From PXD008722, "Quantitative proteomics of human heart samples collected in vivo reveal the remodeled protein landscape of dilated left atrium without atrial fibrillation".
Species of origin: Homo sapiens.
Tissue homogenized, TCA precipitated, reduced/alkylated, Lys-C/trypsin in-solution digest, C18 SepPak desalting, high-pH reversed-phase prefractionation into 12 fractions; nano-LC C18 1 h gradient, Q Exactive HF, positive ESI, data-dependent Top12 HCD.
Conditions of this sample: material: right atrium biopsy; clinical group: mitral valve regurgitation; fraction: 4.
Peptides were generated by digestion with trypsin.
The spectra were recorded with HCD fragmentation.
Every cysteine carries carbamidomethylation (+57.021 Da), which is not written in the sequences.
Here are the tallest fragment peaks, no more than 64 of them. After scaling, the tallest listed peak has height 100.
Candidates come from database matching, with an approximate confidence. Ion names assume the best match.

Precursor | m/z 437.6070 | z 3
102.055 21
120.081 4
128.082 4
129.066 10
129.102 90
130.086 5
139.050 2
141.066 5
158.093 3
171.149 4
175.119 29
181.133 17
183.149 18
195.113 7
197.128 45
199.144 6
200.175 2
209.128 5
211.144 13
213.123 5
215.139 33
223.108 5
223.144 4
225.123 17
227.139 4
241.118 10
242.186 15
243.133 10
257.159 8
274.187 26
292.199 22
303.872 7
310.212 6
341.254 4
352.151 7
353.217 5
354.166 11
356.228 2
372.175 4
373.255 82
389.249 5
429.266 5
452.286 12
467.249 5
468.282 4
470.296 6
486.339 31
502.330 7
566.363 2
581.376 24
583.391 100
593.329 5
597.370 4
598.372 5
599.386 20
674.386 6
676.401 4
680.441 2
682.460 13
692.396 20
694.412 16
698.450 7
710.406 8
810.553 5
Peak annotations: none made
Best hit: unassigned
Measured neutral mass: 1309.799 Da